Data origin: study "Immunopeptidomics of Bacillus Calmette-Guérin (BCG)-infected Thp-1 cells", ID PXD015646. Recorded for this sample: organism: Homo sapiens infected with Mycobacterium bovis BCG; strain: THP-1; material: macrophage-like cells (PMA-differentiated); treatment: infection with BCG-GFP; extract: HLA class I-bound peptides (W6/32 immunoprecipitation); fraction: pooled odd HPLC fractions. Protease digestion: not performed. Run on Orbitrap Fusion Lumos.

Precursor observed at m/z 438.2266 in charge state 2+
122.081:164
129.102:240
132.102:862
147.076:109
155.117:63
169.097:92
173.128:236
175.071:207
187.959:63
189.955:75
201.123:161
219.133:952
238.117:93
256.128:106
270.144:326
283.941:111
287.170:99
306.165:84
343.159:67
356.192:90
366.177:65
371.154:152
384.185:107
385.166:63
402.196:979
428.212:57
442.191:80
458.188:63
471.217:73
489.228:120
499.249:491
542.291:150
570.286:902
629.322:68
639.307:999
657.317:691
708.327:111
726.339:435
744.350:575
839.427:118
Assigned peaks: [(132.102, "y1"), (219.133, "y2"), (306.165, "y3"), (287.170, "b3"), (402.196, "b4"), (499.249, "b5"), (570.286, "b6"), (657.317, "b7"), (744.350, "b8"), (201.123, "y2-H2O"), (270.144, "b3-NH3"), (384.185, "b4-H2O"), (385.166, "b4-NH3"), (639.307, "b7-H2O"), (726.339, "b8-H2O"), (542.291, "a6"), (629.322, "a7"), (147.076, "internal SS-CO"), (169.097, "internal PA"), (175.071, "internal SS"), (238.117, "internal PAS-H2O"), (256.128, "internal PAS"), (343.159, "internal PASS"), (371.154, "internal ASDP")]
Call: KASDPASSL
Match confidence: 0.99
Theoretical neutral mass: 874.4396 Da | Intensity explained: 84% | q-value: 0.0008 | Residues whose order the peaks leave open: K1-S3